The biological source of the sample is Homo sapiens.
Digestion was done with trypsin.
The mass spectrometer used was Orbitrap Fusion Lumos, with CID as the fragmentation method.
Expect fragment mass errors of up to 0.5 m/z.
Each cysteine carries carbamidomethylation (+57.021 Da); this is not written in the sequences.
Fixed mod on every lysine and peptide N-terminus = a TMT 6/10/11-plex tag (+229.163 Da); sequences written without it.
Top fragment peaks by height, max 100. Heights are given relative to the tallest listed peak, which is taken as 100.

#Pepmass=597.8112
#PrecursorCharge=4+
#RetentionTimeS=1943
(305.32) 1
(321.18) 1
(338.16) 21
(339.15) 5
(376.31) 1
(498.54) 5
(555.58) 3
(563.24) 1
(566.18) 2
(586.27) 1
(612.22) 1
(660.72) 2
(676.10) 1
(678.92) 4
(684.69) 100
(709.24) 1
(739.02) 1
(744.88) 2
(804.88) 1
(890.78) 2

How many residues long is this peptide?
18 residues long.

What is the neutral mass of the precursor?
The calculation (m/z − 1.00728) × 4 returns 2387.216 Da.

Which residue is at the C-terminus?
Residue: arginine (R).

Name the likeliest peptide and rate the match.
1. RIPLGNDNIQQEGDRDYR, probability 0.99

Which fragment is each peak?
y2 +YR at 338.16, b7^2 at 498.54, b8^2 +N at 555.58, b14^2 at 890.78, b16^3 +RD at 684.69

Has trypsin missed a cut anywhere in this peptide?
Uncut after R1 and R15; total 2.

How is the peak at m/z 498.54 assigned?
m/z 498.54 represents b7^2, namely the first 7 residues (RIPLGND), charge 2+.